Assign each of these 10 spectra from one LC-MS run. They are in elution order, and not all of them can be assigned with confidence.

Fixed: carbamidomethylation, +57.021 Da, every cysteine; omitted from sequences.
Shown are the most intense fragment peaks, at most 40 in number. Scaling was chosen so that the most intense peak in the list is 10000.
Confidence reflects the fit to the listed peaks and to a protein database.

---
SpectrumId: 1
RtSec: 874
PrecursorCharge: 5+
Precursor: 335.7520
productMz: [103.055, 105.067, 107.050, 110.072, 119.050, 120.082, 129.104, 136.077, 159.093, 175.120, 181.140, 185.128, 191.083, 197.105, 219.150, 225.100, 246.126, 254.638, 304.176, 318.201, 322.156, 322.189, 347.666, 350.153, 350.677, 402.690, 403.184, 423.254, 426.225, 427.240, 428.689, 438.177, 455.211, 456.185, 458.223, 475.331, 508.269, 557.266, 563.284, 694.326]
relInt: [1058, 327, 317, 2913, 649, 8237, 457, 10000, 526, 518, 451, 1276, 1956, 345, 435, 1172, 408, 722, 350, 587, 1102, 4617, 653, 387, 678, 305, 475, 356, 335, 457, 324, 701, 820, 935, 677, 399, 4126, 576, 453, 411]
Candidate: FSHSGSYSQHMNHR
P(correct): 90%
PTMs: none | Matched intensity: 51% | Bond coverage: 5 of 13 | Residues the ladder does not order: F1-Y7, S8-Q9, N12-H13
Identified fragments: 136.077 is immonium Y, 120.082 is immonium F, 110.072 is immonium H, 225.100 is int(SH), 455.211 is y7^2, 347.666 is y5^2, 557.266 is y4, 175.120 is y1, 403.184 is y6-NH3^2, 694.326 is y5, 197.105 is int(SH-CO), 426.225 is y3

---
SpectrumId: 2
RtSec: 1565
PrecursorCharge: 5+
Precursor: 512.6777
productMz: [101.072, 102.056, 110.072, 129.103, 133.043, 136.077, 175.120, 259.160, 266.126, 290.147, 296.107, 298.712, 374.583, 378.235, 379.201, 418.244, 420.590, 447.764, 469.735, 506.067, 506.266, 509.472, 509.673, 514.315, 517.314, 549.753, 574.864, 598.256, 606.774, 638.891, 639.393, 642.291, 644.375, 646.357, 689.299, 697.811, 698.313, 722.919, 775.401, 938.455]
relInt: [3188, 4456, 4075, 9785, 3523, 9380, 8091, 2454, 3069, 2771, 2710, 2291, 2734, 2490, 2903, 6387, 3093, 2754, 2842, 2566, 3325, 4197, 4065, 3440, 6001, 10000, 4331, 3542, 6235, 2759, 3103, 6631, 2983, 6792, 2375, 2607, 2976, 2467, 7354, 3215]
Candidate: KKLTGIKHELQANCYEEVKDR
P(correct): 99%
PTMs: only the fixed ones | Matched intensity: 75% | Bond coverage: 12 of 20 | Protein: Cofilin-1 (CFL1, P23528) | Residues the ladder does not order: L3-L10
Identified fragments: 549.753 is y8^2, 129.103 is b2^2, 136.077 is immonium Y, 175.120 is y1, 775.401 is y6, 646.357 is y5, 642.291 is y10^2, 418.244 is y3, 606.774 is y9^2, 517.314 is y4, 102.056 is immonium E, 574.864 is b10^2, 110.072 is immonium H, 598.256 is y9-NH3^2, 133.043 is immonium C(cam), 938.455 is y7, 101.072 is immonium Q, 639.393 is b11^2+i, 698.313 is y11-NH3^2+i, 379.201 is y6-H2O^2, 469.735 is y7^2, 290.147 is y2, 638.891 is b11^2, 697.811 is y11-NH3^2, 722.919 is b13-NH3^2, 259.160 is y4^2

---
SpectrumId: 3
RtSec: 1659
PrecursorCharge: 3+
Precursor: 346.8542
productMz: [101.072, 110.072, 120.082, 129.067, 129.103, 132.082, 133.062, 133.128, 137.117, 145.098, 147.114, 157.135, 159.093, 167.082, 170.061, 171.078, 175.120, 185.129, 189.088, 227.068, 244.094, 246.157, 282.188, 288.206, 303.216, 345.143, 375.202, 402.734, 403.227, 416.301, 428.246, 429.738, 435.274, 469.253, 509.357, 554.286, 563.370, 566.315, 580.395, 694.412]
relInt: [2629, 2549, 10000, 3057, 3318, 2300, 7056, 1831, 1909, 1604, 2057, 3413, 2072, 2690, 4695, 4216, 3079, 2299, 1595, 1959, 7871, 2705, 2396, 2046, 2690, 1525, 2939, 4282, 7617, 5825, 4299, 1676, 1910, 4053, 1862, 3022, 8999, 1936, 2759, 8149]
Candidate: TDQMFLRK
P(correct): 99%
PTMs: none | Matched intensity: 43% | Bond coverage: 6 of 7 | Protein: Protein phosphatase 1F (PPM1F, P49593) | Residues the ladder does not order: D2-Q3
Identified fragments: 120.082 is immonium F, 563.370 is y4, 694.412 is y5, 403.227 is y6-NH3^2, 416.301 is y3, 469.253 is y7^2, 129.103 is y1-H2O, 303.216 is y2, 101.072 is immonium Q, 282.188 is y4^2, 147.114 is y1, 189.088 is a2, 345.143 is b3

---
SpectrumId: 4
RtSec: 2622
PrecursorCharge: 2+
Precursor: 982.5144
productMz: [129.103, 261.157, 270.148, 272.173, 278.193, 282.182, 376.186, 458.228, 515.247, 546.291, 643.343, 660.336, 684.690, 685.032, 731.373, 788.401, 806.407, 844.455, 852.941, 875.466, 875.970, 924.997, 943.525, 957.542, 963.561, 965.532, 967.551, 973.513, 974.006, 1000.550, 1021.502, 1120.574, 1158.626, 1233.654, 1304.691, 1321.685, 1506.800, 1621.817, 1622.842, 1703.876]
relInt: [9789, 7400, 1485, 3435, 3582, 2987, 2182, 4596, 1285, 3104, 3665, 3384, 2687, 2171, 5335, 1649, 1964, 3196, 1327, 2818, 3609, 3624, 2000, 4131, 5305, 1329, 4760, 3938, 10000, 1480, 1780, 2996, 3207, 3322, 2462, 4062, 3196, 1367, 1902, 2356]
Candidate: DVKDGKYSQVLANGLDNK
P(correct): 99%
PTMs: none | Matched intensity: 73% | Bond coverage: 14 of 17 | Protein: Small ribosomal subunit protein uS13 (RPS18, P62269) | Residues the ladder does not order: S8-Q9, G14-L15, N17-K18
Identified fragments: 974.006 is p-NH3^2, 129.103 is y1-H2O, 261.157 is y2, 731.373 is y7, 458.228 is b4, 1321.685 is y12, 973.513 is p-H2O^2, 643.343 is b6, 924.997 is y17^2, 875.970 is y16^2+i, 660.336 is y6, 1233.654 is b11, 1158.626 is y11, 844.455 is y8, 1506.800 is y14, 546.291 is y5, 1120.574 is b10, 875.466 is y16^2, 1304.691 is b12, 1703.876 is b16, 376.186 is y3, 943.525 is y9, 806.407 is b7, 1021.502 is b9, 788.401 is b7-H2O, 1621.817 is y15, 515.247 is b5

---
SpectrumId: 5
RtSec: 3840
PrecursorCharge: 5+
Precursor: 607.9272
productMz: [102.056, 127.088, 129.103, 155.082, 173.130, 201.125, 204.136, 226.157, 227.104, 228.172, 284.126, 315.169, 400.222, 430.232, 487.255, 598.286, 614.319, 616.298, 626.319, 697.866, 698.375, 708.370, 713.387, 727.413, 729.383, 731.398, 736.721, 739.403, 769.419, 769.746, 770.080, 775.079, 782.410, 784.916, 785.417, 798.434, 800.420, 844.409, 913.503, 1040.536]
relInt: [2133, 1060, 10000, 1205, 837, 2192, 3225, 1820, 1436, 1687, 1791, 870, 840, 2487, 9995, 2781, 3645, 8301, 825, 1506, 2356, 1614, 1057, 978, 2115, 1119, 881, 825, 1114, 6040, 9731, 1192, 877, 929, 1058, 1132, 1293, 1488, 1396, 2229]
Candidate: VKGDVDVSLPKVESDLKGPEVDIEGPEGK
P(correct): 99%
PTMs: none | Matched intensity: 90% | Bond coverage: 14 of 28 | Protein: Neuroblast differentiation-associated protein AHNAK (AHNAK, Q09666) | Residues the ladder does not order: V1-K2, G3-D4, V5-D6, P10-D15, L16-E20, P26-E27, G28-K29
Identified fragments: 129.103 is y1-H2O, 487.255 is y5, 770.080 is b22^3+i, 616.298 is y6, 769.746 is b22^3, 614.319 is b6, 204.136 is y2, 598.286 is y6-H2O, 430.232 is y4, 698.375 is b20^3, 201.125 is int(SL), 102.056 is immonium E, 729.383 is y7, 226.157 is int(PK), 284.126 is int(GPE), 228.172 is b2, 708.370 is y20^3, 844.409 is y8, 227.104 is int(PE), 913.503 is b9, 800.420 is b8, 155.082 is int(GP), 775.079 is y22^3, 731.398 is b21^3, 127.088 is int(GP-CO), 785.417 is b15^2+i, 713.387 is b7, 784.916 is b15^2, 782.410 is b8-H2O, 315.169 is y3-H2O, 400.222 is b4, 173.130 is int(SL-CO)

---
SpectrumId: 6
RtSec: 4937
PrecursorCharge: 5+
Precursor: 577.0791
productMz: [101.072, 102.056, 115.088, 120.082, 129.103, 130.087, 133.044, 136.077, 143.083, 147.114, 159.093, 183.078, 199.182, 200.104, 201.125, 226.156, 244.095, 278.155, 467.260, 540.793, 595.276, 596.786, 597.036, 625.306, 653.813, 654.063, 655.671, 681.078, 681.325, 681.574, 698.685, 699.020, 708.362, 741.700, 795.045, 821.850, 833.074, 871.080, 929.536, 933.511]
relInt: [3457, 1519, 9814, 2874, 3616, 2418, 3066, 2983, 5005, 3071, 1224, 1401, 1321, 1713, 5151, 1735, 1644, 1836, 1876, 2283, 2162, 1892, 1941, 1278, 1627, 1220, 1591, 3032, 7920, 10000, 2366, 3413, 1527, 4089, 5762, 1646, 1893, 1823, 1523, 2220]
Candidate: AAQDLCEEALRHYEDFPKLWMMK
P(correct): 99%
PTMs: only the fixed ones | Matched intensity: 64% | Bond coverage: 12 of 22 | Protein: Pre-mRNA-processing factor 6 (PRPF6, O94906) | Residues the ladder does not order: D4-L5, A9-D15, P17-K18, W20-M21
Identified fragments: 115.088 is a2, 795.045 is y18^3, 143.083 is b2, 741.700 is y17^3, 129.103 is y1-H2O, 101.072 is immonium Q, 699.020 is y16^3+i, 147.114 is y1, 133.044 is immonium C(cam), 136.077 is immonium Y, 120.082 is immonium F, 130.087 is y1-NH3, 698.685 is y16^3, 540.793 is y8^2, 933.511 is y7, 595.276 is y4, 467.260 is y7^2, 278.155 is y2, 871.080 is y20^3, 226.156 is int(PK), 200.104 is int(AQ), 244.095 is int(QD), 655.671 is y15^3, 708.362 is y5, 102.056 is immonium E, 159.093 is immonium W

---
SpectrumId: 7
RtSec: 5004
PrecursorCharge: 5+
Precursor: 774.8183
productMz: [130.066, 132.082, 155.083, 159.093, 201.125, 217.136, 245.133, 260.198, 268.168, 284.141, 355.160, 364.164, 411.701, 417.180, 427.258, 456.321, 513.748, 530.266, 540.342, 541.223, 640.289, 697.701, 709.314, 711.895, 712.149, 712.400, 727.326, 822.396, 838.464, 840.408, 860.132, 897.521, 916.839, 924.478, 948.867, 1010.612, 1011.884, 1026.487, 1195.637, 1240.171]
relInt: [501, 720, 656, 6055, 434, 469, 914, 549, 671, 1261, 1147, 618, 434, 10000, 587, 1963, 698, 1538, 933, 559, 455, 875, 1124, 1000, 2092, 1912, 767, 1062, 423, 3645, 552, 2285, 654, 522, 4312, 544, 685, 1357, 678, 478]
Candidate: HGVSCVSLWPGIVQTELLKEHMAKEEVLQDPVLK
P(correct): 60%
Identified fragments: 159.093 is immonium W, 948.867 is y25^3, 840.408 is b8, 456.321 is y4, 1026.487 is b9, 284.141 is int(WP), 355.160 is b7-H2O^2, 709.314 is b7-H2O, 822.396 is b8-H2O, 727.326 is b7, 513.748 is b9^2, 268.168 is int(PGI), 155.083 is int(PG), 364.164 is b7^2, 541.223 is b5, 260.198 is y2, 640.289 is b6, 411.701 is b8-H2O^2, 201.125 is int(SL)

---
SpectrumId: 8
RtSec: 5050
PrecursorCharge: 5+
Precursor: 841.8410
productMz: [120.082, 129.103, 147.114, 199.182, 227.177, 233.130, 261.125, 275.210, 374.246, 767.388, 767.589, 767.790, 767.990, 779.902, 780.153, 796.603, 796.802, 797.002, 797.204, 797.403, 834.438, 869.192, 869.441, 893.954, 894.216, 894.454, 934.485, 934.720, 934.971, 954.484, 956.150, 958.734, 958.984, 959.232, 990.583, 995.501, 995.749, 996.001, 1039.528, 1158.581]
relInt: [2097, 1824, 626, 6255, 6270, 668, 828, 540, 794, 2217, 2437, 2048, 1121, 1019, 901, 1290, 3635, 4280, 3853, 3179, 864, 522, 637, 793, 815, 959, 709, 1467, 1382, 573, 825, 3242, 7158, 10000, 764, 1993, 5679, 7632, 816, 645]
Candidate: LIFPYVELDLHSYDLGIENRDATNDQVTKDAAEAIKK
P(correct): 60%
Identified fragments: 227.177 is b2, 199.182 is a2, 797.002 is y35^5+2i, 797.204 is y35^5+3i, 796.802 is y35^5+i, 120.082 is immonium F, 129.103 is y1-H2O, 796.603 is y35^5, 374.246 is b3, 147.114 is y1, 275.210 is y2

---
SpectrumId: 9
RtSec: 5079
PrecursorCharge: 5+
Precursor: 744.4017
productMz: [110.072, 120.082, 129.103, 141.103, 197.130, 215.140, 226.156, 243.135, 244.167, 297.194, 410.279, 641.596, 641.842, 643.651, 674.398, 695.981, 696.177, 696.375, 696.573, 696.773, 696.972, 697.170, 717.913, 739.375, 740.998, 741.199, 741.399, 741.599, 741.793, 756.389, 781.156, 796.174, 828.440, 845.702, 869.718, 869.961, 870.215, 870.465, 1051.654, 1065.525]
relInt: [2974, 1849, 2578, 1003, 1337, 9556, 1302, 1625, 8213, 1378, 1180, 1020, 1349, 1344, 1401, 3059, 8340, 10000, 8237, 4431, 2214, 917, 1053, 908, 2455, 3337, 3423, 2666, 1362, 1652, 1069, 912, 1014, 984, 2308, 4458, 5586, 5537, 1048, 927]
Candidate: EIPAKIIFEDDRCLAFHDISPQAPTHFLVIPK
P(correct): 60%
Identified fragments: 215.140 is a2, 244.167 is y2, 741.399 is p-NH3^5+2i, 741.199 is p-NH3^5+i, 110.072 is immonium H, 741.599 is p-NH3^5+3i, 129.103 is y1-H2O, 740.998 is p-NH3^5, 120.082 is immonium F, 243.135 is b2, 674.398 is y12^2, 297.194 is int(PAK), 226.156 is y2-H2O, 410.279 is int(IPAK), 717.913 is y13^2

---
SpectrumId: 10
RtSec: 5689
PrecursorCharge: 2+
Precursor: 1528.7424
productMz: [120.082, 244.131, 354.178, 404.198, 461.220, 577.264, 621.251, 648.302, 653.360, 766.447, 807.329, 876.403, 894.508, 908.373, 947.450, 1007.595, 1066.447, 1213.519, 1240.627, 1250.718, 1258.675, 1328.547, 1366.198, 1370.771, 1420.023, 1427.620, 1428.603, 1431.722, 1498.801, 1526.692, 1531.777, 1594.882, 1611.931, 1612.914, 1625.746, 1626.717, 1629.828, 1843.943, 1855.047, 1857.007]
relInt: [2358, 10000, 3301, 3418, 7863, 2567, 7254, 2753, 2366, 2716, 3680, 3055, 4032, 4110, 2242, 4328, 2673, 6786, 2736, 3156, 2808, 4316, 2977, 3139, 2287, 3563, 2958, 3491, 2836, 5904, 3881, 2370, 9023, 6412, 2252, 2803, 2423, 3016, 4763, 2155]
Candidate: TAFQEALDAAGDKLVVVDFSATWCGPCK
P(correct): 99%
PTMs: only the fixed ones | Matched intensity: 53% | Bond coverage: 15 of 27 | Protein: Thioredoxin (TXN, P10599) | Residues the ladder does not order: T1-E5, L7-D8, A10-L14, S20-A21, P26-K28
Identified fragments: 244.131 is int(DK), 461.220 is y4, 621.251 is y5, 1213.519 is y10, 1526.692 is y13, 1328.547 is y11, 908.373 is y7, 807.329 is y6, 1427.620 is y12, 1431.722 is b14, 404.198 is y3, 876.403 is b8, 1843.943 is b18, 648.302 is b6, 1066.447 is y9, 577.264 is b5, 120.082 is immonium F, 1625.746 is y14, 947.450 is b9

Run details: Derived from Homo sapiens. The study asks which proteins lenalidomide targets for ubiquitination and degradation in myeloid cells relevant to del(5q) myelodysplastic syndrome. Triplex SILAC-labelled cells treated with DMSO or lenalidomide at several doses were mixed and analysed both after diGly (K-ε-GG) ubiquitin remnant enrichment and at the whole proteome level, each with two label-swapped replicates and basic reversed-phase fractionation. Experimental condition: extract: whole proteome; method: triplex SILAC (light/medium/heavy), basic reversed-phase fractionation, Q Exactive; silac mix: light DMSO, medium lenalidomide 1 uM, heavy lenalidomide 10 uM; fraction: 23. The protein sample was treated with trypsin for digestion. The technique used to fragment the peptides was HCD.